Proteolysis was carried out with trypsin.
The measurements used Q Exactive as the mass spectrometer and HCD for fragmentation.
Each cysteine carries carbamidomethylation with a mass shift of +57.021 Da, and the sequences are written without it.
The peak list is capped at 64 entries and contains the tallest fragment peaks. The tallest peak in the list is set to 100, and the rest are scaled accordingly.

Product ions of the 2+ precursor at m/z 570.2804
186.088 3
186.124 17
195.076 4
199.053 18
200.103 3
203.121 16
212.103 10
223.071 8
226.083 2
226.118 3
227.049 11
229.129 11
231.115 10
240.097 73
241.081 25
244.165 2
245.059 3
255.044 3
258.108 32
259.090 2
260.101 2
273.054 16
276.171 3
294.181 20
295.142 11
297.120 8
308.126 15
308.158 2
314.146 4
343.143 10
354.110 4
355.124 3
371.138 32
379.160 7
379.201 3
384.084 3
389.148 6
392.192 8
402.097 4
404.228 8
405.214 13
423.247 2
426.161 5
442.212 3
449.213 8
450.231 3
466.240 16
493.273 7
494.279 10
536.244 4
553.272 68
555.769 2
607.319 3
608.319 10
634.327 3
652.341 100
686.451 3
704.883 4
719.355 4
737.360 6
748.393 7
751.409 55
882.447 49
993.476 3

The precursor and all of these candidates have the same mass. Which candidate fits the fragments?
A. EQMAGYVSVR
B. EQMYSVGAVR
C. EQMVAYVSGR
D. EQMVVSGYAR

D, that is, EQMVVSGYAR.

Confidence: very strong
Assigned peaks: 652.341 = y(6)+; 240.097 = b(2)-H2O+; 553.272 = y(5)+; 751.409 = y(7)+; 882.447 = y(8)+; 258.108 = b(2)+; 371.138 = b(3)-H2O+; 241.081 = b(2)-NH3+; 466.240 = y(4)+; 203.121 = int(MV-CO); 308.126 = int(SGY); 229.129 = y(2)-NH3+; 231.115 = int(MV); 449.213 = y(4)-NH3+; 392.192 = y(3)-NH3+; 379.160 = int(SGYA); 389.148 = b(3)+; 536.244 = y(5)-NH3+; 634.327 = y(6)-H2O+; 993.476 = y(9)-NH3+